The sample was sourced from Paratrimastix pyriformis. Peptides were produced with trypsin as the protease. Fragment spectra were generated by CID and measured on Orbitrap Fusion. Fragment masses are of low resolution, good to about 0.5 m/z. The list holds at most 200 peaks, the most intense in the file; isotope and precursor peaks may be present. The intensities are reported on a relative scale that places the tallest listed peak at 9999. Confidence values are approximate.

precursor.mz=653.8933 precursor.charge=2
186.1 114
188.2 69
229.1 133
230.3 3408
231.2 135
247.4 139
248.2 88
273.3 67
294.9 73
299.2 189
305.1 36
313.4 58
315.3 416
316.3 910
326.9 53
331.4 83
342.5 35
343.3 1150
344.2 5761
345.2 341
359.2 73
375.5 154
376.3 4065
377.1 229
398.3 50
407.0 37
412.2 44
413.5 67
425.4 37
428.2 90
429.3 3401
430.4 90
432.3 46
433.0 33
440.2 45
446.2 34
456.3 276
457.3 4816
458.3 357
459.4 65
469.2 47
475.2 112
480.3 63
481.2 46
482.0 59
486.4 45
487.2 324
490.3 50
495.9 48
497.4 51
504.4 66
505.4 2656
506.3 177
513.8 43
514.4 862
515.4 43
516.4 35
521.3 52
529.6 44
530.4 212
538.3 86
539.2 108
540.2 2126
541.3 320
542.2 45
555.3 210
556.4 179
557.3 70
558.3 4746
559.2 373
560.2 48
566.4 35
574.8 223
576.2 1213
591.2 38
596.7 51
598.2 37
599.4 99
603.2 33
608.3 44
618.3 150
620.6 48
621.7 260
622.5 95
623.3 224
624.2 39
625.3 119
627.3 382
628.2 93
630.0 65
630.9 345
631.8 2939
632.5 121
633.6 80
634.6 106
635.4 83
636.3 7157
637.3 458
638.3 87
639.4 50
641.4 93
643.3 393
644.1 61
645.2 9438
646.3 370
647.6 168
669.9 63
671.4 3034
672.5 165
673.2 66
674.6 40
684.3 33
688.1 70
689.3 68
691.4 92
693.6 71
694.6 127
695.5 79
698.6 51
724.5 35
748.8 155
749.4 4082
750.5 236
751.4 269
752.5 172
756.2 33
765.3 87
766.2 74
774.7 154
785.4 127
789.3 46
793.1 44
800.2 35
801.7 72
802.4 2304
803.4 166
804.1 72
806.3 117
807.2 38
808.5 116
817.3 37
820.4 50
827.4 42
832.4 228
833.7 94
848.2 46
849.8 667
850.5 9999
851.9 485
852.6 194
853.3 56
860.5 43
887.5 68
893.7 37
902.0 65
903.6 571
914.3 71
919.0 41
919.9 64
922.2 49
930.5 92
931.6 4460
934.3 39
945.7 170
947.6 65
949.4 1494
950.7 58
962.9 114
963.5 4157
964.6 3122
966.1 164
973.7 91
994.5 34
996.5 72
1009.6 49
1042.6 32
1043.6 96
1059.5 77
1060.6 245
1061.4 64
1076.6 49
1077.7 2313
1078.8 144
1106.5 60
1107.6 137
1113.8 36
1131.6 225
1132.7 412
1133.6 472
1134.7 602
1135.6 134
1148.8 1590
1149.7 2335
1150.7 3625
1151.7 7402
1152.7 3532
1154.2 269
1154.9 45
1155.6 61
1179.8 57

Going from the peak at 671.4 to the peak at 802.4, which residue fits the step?
The peaks are 131.0 apart, matching methionine (M) with residue mass 131.0.

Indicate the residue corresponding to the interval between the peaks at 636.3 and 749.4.
Between the peaks lies a gap of 113.1, matching leucine or isoleucine (L/I), for which the residue mass is 113.1.

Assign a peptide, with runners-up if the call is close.
[+229.1629]-NITIMEK[+229.1629] - 99%

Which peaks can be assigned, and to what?
mz,ion
376.3,y1
505.4,y2
636.3,y3
749.4,y4
850.5,y5
963.5,y6
344.2,b1
457.3,b2
558.3,b3
671.4,b4
802.4,b5
931.6,b6
487.2,y2-H2O
540.2,b3-H2O
316.3,a1
429.3,a2
530.4,a3
643.3,a4
903.6,a6
645.2,precursor-H2O++
377.1,y1 M+1
458.3,b2 M+1
506.3,y2 M+1
559.2,b3 M+1
637.3,y3 M+1
672.5,b4 M+1
750.5,y4 M+1
803.4,b5 M+1
964.6,y6 M+1

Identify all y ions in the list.
y1, y2, y3, y4, y5 and y6.

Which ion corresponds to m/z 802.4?
The peak at m/z 802.4 is b5: the first 5 residues (NITIM), charge 1+.